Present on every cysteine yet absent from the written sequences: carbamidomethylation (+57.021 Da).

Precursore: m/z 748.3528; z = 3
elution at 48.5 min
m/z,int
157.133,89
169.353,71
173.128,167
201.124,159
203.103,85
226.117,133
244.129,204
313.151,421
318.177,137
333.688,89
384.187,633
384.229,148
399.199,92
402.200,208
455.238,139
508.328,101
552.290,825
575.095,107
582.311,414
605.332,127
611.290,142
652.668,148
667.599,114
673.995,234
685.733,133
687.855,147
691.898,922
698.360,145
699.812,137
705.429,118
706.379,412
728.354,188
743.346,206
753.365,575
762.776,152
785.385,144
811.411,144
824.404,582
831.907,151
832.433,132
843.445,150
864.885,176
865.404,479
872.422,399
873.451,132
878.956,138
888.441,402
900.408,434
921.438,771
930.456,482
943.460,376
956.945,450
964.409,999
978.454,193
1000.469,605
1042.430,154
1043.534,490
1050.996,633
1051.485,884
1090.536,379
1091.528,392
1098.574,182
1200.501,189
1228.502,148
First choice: [+43.0058]-VTSALSRDGISCEASNPHGNK
Confidence in the match: 0.99
Other contenders: none
PTMs: carbamylation on the N-terminus
Formula: C89H147N31O35S
Monoisotopic mass: 2242.0397 Da
Precursor error: -1.4 ppm
Matched intensity: 43%
Backbone bonds with an ion: 13 of 20
Source protein: Basal cell adhesion molecule (BCAM, P50895)
Position in protein: 511-531
Taxon: Homo sapiens
Order taken from the database: S6-D8, S11-E13, S15-N16, G19-K21
Peak annotations: y3 318.177, y4 455.238, y5 552.290, y7 753.365, y8 824.404, y11 1200.501, y16^2 864.885, y17^2 921.438, y18^2 956.945, y19^2 1000.469, y20^2 1050.996, b2 244.129, b4 402.200, b8 873.451, b9 930.456, b10 1043.534, b2-H2O 226.117, b3-H2O 313.151, b4-H2O 384.187, int. LS-CO 173.128, int. LS 201.124

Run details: The sample was prepared from Homo sapiens. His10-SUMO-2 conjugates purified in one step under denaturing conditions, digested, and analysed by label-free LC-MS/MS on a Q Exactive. Proteolysis: trypsin. Tandem mass spectra were obtained by HCD.